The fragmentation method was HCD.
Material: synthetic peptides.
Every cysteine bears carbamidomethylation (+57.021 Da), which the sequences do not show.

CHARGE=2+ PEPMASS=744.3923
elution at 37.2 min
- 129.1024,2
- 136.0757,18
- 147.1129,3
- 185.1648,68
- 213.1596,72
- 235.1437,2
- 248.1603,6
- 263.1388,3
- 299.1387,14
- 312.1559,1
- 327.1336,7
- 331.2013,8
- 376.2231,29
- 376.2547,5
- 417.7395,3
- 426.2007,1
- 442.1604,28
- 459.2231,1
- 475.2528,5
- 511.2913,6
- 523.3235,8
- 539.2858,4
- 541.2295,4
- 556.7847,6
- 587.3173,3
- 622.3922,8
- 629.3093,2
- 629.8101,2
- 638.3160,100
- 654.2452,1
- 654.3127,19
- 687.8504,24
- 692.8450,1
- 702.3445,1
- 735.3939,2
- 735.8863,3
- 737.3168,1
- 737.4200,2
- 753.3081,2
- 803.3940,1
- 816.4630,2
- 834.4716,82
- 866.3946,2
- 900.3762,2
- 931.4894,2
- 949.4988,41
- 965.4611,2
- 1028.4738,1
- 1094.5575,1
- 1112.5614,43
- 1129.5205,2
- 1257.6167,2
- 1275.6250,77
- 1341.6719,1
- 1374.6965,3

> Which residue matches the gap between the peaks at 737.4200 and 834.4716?
The gap comes to 97.0516. The residue that fits is proline (P), residue mass 97.0528.

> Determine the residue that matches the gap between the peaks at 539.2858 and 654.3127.
Gap: 115.0269 | Match: aspartate (D) | Residue mass: 115.0269

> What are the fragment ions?
y1-18 at 129.1024, imm(Y) at 136.0757, y1 at 147.1129, a2 at 185.1648, b2 at 213.1596, internal-VY-28 at 235.1437, y2 at 248.1603, internal-VY at 263.1388, internal-YY-28 at 299.1387, internal-PDV at 312.1559, internal-YY at 327.1336, b3 at 376.2231, y3 at 376.2547, y7^2 at 417.7395, internal-VYY at 426.2007, internal-YYD at 442.1604, internal-PDVF at 459.2231, y8^2 at 475.2528, a4 at 511.2913, y4 at 523.3235, b4 at 539.2858, internal-VYYD at 541.2295, y9^2 at 556.7847, internal-PDVFK at 587.3173, y5 at 622.3922, y10-18^2 at 629.3093, y10-18^2 isotope at 629.8101, y10^2 at 638.3160, b5 at 654.3127, y11^2 at 687.8504, prec-18^2 at 735.3939, prec-17^2 at 735.8863, y6 at 737.4200, y7-18 at 816.4630, y7 at 834.4716, b7 at 866.3946, y8-18 at 931.4894, y8 at 949.4988, b8 at 965.4611, y9-18 at 1094.5575, y9 at 1112.5614, y10-18 at 1257.6167, y10 at 1275.6250, b11 at 1341.6719, y11 at 1374.6965

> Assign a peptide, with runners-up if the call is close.
IVYYDPDVFKTK
Assignment confidence: near certain